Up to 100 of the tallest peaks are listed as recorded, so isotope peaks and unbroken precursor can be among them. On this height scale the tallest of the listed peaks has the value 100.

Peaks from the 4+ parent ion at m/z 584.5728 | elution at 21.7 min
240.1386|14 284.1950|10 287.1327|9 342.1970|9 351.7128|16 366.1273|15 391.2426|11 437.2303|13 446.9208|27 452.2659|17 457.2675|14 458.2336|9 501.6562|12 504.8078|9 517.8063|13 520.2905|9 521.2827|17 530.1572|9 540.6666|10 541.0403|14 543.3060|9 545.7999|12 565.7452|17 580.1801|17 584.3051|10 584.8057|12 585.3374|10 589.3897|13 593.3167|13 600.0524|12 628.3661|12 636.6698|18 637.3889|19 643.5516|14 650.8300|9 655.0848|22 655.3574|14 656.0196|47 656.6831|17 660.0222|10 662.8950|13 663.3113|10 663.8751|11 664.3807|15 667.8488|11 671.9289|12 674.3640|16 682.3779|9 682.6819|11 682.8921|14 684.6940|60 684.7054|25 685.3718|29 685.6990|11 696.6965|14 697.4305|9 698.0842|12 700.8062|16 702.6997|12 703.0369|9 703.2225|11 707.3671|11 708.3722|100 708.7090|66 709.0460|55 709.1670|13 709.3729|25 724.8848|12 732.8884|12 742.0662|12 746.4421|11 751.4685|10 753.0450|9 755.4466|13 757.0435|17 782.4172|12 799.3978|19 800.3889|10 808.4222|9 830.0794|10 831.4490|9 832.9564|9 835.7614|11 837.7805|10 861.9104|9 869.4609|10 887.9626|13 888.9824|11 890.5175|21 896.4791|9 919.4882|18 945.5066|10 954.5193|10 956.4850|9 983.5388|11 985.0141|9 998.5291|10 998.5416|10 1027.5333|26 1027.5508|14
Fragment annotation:
520.29	y8++
869.46	y14++
954.52	y16++
636.67	y16+++
684.69	y18+++
708.37	y19+++
284.20	b3
458.23	y4-NH3
945.51	y16-H2O++
708.71	y19+++ isotope
709.05	y19+++ 2nd isotope
Call: LVASGAVQLREDGKIHWAKEQ (probable)
Modified residues: none; Elemental formula: C103H167N31O31; Calculated mass: 2334.2444 Da; Mass error: +7.6 ppm; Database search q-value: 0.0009; Source protein: Trifunctional purine biosynthetic protein adenosine-3 (Gart, Q64737); Position in protein: 990-1010; Precursor neutral mass: 2334.262 Da; Order not shown by the fragments: L1-V2, S4-G5, A6-V7, Q8-G13, K14-Q21

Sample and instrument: Sample species: Mus musculus. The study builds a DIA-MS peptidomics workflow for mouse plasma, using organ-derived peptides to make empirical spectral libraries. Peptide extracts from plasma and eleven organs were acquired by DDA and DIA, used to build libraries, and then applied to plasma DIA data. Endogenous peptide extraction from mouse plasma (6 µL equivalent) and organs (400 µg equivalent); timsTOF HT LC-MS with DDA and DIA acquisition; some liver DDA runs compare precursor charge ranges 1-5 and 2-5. Sample conditions: material: liver; extract: endogenous peptide extract. Undigested sample; no protease applied. Spectra were acquired on timsTOF HT.